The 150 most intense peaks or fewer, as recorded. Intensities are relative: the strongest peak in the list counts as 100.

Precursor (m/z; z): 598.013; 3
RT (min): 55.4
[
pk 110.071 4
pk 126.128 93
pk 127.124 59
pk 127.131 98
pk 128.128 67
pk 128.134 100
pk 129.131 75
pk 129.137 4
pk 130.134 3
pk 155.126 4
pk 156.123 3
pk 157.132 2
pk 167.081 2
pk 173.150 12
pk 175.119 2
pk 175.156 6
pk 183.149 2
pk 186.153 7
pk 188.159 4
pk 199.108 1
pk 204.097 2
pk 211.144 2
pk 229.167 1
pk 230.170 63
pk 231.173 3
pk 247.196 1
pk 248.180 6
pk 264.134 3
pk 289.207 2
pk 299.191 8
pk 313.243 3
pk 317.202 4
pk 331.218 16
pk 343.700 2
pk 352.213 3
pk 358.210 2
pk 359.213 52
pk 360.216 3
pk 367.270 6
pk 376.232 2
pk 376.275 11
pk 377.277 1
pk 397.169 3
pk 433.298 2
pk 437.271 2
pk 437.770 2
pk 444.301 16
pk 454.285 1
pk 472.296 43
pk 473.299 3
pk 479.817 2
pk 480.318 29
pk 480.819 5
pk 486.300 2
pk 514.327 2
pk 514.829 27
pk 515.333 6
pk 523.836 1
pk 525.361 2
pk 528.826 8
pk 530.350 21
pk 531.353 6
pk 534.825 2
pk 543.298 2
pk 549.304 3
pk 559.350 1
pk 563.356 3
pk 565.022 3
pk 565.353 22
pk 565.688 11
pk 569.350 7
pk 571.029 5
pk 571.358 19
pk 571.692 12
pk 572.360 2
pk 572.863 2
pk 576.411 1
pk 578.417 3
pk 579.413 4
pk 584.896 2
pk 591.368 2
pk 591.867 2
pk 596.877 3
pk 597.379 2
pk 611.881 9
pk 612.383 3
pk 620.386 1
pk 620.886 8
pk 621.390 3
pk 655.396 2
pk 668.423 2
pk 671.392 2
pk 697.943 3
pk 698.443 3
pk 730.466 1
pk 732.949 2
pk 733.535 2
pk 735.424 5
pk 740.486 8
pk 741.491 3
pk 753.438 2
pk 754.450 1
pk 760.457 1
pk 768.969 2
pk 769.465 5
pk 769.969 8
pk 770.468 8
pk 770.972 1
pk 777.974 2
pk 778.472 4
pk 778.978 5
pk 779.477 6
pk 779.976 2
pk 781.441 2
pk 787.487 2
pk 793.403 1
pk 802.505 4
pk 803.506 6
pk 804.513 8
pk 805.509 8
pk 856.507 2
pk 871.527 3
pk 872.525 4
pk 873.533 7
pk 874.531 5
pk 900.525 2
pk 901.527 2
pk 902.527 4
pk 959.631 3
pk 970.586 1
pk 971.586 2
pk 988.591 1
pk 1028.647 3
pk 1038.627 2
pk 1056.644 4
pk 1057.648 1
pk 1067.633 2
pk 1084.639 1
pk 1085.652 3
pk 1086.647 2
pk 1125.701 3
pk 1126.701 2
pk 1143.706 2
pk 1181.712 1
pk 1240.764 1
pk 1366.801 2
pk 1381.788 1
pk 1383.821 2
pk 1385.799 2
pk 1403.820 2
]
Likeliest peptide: (+229.16)-ELPPS(+79.97)PEK(+229.16)K(+229.16)
Probability: 99%
Modifications: a TMT 6/10/11-plex tag on the N-terminus, phosphorylation on S5, a TMT 6/10/11-plex tag on K8 and a TMT 6/10/11-plex tag on K9
Chemical formula: C70[13C]12H138N14[15N]3O24P
Matched intensity: 69%
Bonds covered: 6 of 8
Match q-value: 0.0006
Source protein: Microtubule-associated protein 4 (MAP4, P27816)
Protein positions: 692-700
Taxon: Homo sapiens
Neutral mass: 1791.017 Da
Residues the ladder does not order: P4-S5, P6-E7
Ions assigned: 126.128 reporter ion | 127.124 reporter ion | 127.131 reporter ion | 128.128 reporter ion | 128.134 reporter ion | 129.131 reporter ion | 129.137 reporter ion | 130.134 reporter ion | 183.149 int. LP-CO | 211.144 int. LP | 230.170 whole tag | 231.173 whole tag M+1 | 331.218 a1 | 359.213 b1 | 360.216 b1 M+1 | 367.270 y2^2 | 376.275 y1 | 377.277 y1 M+1 | 444.301 a2 | 454.285 b2-H2O | 472.296 b2 | 473.299 b2 M+1 | 480.318 y4^2 | 480.819 y4^2 M+1 | 514.829 y5-H3PO4^2 | 515.333 y5-H3PO4^2 M+1 | 563.356 y6-H3PO4^2 | 565.353 p-H3PO4^3 | 565.688 p-H3PO4^3 M+1 | 569.350 b3 | 611.881 y7-H3PO4^2 | 612.383 y7-H3PO4^2 M+1 | 668.423 y8-H3PO4^2 | 733.535 y2 | 735.424 b5-H3PO4 | 959.631 y4 | 1028.647 y5-H3PO4 | 1125.701 y6-H3PO4 | 1126.701 y6-H3PO4 M+1

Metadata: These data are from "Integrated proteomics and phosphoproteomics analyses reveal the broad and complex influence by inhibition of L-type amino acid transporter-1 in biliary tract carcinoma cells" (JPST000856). Species sampled: Homo sapiens. Sample conditions: strain: HuCCT1; material: biliary tract cancer cells; extract: IMAC phosphopeptide enrichment. Digestion was done with trypsin. Data were collected on Q Exactive.